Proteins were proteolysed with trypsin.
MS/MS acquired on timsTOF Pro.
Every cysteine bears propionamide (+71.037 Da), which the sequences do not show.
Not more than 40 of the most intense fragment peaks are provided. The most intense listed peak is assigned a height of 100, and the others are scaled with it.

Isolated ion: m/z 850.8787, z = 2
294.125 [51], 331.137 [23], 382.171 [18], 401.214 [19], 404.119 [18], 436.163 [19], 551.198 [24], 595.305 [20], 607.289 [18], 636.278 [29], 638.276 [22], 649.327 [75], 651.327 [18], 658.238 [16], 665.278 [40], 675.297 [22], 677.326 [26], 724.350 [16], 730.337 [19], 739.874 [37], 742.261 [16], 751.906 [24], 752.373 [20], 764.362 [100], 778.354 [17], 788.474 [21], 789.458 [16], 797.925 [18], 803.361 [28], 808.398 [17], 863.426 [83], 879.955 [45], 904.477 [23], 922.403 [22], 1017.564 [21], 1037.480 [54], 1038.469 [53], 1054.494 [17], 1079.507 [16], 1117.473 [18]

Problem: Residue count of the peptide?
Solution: Its length is 13 residues.

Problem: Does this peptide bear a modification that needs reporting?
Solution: No, none.

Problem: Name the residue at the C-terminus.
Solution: R, that is, arginine.

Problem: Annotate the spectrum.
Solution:
y5 649.327
y6 +D 764.362
y7 +V 863.426
y8 +C 1037.480
b3 +FCN 436.163
b4 +D 551.198
a2 294.125

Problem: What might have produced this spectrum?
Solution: FCNDLCVDPTEFR
How sure: 99%